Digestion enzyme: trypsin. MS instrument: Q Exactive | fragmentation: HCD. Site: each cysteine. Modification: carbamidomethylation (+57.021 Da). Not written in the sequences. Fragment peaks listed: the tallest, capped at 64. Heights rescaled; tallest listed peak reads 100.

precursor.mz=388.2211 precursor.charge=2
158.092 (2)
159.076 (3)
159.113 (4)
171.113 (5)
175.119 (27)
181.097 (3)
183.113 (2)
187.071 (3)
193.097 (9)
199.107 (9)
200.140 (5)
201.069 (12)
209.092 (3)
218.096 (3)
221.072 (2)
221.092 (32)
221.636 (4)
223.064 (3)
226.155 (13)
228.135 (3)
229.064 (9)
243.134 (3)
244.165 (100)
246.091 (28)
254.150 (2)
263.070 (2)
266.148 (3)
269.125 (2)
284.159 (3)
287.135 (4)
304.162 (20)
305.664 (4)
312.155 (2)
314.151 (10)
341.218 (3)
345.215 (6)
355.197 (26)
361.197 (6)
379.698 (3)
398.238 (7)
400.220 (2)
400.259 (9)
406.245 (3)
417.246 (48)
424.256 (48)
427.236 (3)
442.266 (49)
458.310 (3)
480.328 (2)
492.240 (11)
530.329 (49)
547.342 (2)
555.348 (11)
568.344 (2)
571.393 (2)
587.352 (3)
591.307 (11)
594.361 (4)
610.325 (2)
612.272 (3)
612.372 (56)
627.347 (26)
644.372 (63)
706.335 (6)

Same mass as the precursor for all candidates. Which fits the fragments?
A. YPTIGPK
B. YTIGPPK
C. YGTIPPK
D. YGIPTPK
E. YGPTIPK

Selected: D, YGIPTPK. The number of matched b and y ions is 2 for A, 4 for B, 5 for C, 7 for D and 4 for E.

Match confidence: 99%
Identified fragments:
193.097 → a2
221.092 → b2
221.636 → y4++
226.155 → y2-H2O
244.165 → y2
345.215 → y3
424.256 → y4-H2O
442.266 → y4
555.348 → y5
594.361 → y6-H2O
612.372 → y6